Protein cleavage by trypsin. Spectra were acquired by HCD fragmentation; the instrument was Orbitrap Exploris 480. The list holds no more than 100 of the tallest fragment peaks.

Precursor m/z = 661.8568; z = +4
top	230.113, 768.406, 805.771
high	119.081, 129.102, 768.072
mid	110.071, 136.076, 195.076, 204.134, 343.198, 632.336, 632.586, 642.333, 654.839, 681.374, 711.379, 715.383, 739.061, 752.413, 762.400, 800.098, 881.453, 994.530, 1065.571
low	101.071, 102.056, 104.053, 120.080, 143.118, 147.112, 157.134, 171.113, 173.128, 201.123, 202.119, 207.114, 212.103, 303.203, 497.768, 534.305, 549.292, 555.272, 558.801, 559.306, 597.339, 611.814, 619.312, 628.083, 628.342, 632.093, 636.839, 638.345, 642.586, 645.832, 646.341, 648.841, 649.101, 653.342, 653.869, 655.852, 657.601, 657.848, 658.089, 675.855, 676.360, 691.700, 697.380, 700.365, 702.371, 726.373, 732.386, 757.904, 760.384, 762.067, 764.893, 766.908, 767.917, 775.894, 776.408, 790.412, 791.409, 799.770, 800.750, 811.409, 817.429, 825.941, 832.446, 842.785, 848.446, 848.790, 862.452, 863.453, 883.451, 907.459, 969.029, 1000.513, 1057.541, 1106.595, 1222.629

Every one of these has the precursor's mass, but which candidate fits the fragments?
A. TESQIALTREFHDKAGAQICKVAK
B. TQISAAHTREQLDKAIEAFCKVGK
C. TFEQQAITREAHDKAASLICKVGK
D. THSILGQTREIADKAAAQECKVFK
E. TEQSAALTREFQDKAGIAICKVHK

Candidate B. Matches (b and y ions) = 3 for A, 22 for B, 5 for C, 6 for D and 3 for E.

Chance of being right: 99%
Ion assignments: 101.071 is Imm-Q | 102.056 is Imm-E | 110.071 is Imm-H | 120.080 is Imm-F | 129.102 is y_1-H2O | 147.112 is y_1 | 173.128 is internal IS-CO | 201.123 is internal IS | 202.119 is a_2 | 204.134 is y_2 | 212.103 is b_2-H2O | 230.113 is b_2 | 303.203 is y_3 | 343.198 is b_3 | 497.768 is y_9^2+ | 534.305 is y_5 | 555.272 is b_6-NH3 | 597.339 is y_11^2+ | 646.341 is y_12-NH3^2+ | 657.601 is prec-NH3^4+ | 657.848 is prec-NH3^4+ isotope | 681.374 is y_6 | 691.700 is y_18^3+ | 715.383 is y_19^3+ | 726.373 is b_13^2+ | 739.061 is y_20^3+ | 752.413 is y_7 | 766.908 is y_14-NH3^2+ | 768.072 is y_21^3+ | 768.406 is y_21^3+ isotope | 790.412 is b_14^2+ | 805.771 is y_22^3+ | 817.429 is b_15-NH3^2+ | 825.941 is b_15^2+ | 848.446 is y_23^3+ | 863.453 is y_8-H2O | 881.453 is y_8 | 994.530 is y_9 | 1065.571 is y_10